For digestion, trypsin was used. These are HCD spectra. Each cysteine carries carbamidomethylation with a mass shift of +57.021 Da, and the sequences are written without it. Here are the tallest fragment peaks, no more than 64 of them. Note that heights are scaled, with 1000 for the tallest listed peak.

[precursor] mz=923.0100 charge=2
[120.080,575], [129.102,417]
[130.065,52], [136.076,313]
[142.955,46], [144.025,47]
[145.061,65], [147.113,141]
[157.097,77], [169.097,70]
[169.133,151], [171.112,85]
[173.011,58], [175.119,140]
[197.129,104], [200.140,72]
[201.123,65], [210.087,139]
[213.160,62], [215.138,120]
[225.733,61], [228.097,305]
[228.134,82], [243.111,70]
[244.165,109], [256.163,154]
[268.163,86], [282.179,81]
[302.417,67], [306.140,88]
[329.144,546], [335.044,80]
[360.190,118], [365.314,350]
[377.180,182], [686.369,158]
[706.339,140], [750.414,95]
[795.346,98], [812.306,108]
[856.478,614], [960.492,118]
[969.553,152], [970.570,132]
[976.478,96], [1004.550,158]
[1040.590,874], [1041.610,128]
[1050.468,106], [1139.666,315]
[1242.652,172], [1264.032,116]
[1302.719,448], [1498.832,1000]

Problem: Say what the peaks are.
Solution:
1498.832,y13
1040.590,y9
856.478,y7
120.080,immonium F
329.144,b3-H2O
1302.719,y11
1139.666,y10
136.076,immonium Y
228.097,b2-H2O
686.369,y5
969.553,y8
169.133,internal-PV-CO
175.119,y1
706.339,b6
360.190,internal-PVY
197.129,internal-PV
171.112,internal-VA
228.134,internal-VQ
200.140,internal-VQ-CO
145.061,b1

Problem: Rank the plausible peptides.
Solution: [Carbamyl]-TTTPVYVALGIFVQHR (prob. 90%)

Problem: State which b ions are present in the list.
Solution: b1 and b6.

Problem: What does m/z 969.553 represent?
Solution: Peak at m/z 969.553, assigned y8: the last 8 residues (LGIFVQHR), charge 1+.

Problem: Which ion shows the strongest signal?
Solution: The ion y13 gives the peak at m/z 1498.832; it corresponds to the last 13 residues (PVYVALGIFVQHR), charge 1+.

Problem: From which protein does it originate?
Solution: 5'-AMP-activated protein kinase subunit gamma-1 (PRKAG1, P54619), residues 209 to 224.